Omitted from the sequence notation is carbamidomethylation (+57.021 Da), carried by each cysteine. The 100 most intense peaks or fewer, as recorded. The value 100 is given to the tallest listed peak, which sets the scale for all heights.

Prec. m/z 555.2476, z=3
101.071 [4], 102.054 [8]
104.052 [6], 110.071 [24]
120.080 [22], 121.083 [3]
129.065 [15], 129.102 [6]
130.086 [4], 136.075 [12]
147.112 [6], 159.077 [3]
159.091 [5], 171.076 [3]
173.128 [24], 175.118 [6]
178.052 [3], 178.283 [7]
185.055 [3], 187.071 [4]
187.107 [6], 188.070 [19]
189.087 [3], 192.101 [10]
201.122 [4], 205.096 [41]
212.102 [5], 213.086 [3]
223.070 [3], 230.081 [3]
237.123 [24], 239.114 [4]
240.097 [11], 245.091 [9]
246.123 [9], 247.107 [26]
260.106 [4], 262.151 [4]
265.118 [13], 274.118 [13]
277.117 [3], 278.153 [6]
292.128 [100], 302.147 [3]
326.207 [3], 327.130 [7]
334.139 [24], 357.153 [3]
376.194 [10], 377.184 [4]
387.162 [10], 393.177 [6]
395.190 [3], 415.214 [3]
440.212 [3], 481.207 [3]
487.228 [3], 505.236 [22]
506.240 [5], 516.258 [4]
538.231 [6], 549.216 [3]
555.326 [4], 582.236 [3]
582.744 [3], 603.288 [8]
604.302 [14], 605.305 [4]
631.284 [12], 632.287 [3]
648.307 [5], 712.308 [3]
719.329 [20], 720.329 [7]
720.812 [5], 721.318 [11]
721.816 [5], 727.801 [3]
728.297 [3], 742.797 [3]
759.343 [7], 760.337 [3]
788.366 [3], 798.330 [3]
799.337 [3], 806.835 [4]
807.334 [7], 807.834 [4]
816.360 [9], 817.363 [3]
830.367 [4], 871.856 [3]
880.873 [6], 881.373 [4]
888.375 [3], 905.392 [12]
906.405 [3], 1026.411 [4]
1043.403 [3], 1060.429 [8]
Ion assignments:
y(1): 175.118
y(2): 262.151
y(3): 376.194
y(4): 505.236
y(5): 604.302
y(6): 719.329
y(8): 905.392
b(3): 387.162
b(5): 631.284
b(6): 759.343
b(7): 816.360
b(9): 1060.429
y(4)-H2O: 487.228
y(7)-H2O: 830.367
y(8)-NH3: 888.375
b(9)-NH3: 1043.403
a(5): 603.288
a(7): 788.366
int DRPF: 516.258
imm(Q): 101.071
imm(E): 102.054
imm(F): 120.080
imm(F) isotope: 121.083
y(4) isotope: 506.240
y(5) isotope: 605.305
b(5) isotope: 632.287
y(6) isotope: 720.329
b(7) isotope: 817.363
Putative IDs:
* DDRPFQGEDVENSR 99%
Mods: none | Error: -1.5 ppm | Bonds covered: 10 of 13 | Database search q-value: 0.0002 | Neutral mass: 1662.721 Da | Stretches of unproven order: D1-R3, P4-F5

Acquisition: Source species: Homo sapiens. Conditioned media from leader and follower cultures; label-free LC-MS/MS proteomics on Orbitrap Fusion Lumos, searched against human UniProtKB/Swiss-Prot. Protein cleavage by trypsin. Recorded with HCD fragmentation (instrument: Thermo Orbitrap Fusion Lumos Tribrid).